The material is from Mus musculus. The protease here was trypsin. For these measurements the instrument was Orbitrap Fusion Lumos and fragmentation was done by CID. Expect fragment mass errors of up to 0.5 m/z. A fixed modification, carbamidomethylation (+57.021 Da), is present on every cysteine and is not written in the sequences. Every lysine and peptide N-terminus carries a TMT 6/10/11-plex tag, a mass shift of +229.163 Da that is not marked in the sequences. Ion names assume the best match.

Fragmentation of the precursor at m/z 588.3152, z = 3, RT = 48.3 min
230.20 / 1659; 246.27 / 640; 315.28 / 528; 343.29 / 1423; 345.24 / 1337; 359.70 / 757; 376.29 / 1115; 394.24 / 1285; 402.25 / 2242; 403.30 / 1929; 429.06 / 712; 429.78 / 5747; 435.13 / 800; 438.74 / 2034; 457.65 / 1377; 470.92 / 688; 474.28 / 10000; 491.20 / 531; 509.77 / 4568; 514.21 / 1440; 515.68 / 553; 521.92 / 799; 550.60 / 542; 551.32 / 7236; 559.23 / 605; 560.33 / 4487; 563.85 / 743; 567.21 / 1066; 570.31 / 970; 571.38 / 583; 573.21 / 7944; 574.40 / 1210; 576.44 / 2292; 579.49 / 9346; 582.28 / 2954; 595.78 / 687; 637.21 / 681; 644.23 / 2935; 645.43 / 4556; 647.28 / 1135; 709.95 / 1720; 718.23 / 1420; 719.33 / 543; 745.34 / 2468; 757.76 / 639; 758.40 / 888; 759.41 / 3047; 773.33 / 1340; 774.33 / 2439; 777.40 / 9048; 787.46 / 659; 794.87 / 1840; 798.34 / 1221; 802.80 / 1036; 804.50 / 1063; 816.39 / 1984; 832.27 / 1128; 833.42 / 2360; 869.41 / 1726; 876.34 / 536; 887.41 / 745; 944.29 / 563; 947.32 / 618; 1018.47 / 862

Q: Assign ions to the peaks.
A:
474.28,y4 or b8²⁺
573.21,y5
551.32,b10-H2O²⁺
509.77,b9²⁺
645.43,b12²⁺
560.33,b10²⁺
759.41,b14²⁺
582.28,precursor-H2O³⁺
644.23,y6
745.34,y7
816.39,y8
794.87,b15²⁺
709.95,b13²⁺
718.23,b5
345.24,y3
574.40,y5 M+1
647.28,b4
1018.47,b9
435.13,y9-H2O²⁺
887.41,y9
595.78,b11²⁺
787.46,b6-H2O
246.27,y2
947.32,b8
719.33,b5 M+1
876.34,b7

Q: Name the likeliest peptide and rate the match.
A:
- CSGIASAAATAVEVAR, 0.99

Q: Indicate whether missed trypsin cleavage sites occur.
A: None were missed.

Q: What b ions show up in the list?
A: b4, b5, b7, b8, b9, b10, b11, b12, b13, b14 and b15.

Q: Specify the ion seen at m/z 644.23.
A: The peak at m/z 644.23 belongs to y6, i.e. the last 6 residues (AVEVAR), charge 1+.

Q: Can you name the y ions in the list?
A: y2, y3, y5, y6, y7, y8 and y9.